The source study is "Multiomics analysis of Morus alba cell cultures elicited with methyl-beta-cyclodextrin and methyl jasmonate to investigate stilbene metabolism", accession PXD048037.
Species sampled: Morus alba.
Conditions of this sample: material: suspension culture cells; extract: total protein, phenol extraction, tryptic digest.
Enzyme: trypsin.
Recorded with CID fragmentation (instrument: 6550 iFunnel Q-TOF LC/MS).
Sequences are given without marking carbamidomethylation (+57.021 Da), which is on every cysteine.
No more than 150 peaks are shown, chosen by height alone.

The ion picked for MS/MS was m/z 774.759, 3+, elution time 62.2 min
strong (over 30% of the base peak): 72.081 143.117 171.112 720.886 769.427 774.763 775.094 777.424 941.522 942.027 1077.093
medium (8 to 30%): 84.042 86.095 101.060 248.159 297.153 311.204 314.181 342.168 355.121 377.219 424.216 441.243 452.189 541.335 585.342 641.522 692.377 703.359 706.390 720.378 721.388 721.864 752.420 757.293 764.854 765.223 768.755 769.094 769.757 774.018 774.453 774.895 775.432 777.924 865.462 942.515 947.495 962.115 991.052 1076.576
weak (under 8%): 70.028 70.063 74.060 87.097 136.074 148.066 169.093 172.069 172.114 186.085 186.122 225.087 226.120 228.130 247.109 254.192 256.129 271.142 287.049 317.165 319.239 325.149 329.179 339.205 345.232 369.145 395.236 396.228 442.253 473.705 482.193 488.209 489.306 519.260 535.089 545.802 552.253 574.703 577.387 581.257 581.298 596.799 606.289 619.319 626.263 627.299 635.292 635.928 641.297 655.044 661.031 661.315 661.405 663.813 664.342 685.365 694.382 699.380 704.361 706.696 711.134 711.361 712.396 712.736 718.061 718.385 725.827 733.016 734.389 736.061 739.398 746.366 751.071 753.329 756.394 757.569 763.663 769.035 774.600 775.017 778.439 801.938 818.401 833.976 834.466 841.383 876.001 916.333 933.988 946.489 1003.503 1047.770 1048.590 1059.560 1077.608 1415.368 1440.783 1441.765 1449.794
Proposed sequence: AVGNVNTIIGPALVGKDPTEQTK, almost certain, 99%
Modified residues: none
Molecular formula: C101H172N28O34
Calculated monoisotopic mass: 2321.2591 Da
Bond coverage: 14 of 22
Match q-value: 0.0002
Protein: phosphopyruvate hydratase (L484_001983, W9R689)
Measured neutral mass: 2321.255 Da
Order not fixed by the main ion series: A1-V2, N6-T7, P11-V14, P18-Q21
What each peak is:
precursor³⁺ 774.763
precursor³⁺ isotope 775.094
a2 143.117
b2 171.112
b8 769.427
y18²⁺ 941.522
y15²⁺ 777.424
y14²⁺ 720.886
y18²⁺ isotope 942.027
immonium V 72.081
precursor³⁺ 2nd isotope 775.432
b5 441.243
y21²⁺ 1076.576
y19²⁺ 991.052
precursor-H2O³⁺ isotope 769.094
y15²⁺ isotope 777.924
b5-NH3 424.216
y6 703.359
b9-NH3 865.462
y2 248.159
immonium L/I 86.095
y14²⁺ isotope 721.388
precursor-H2O³⁺ 768.755
y13²⁺ 692.377
internal GK 186.122
y16²⁺ 833.976
internal NTI 329.179
y14 1440.783
y6 isotope 704.361
internal GPA 226.120
b2 isotope 172.114
y1²⁺ 74.060
internal VGN 271.142
b4-NH3 325.149
y8 946.489
internal IGPA 339.205
y7 818.401
b17-NH3²⁺ 801.938
y6-H2O 685.365
immonium P 70.063
y21³⁺ 718.061
y9 1003.503
b3 228.130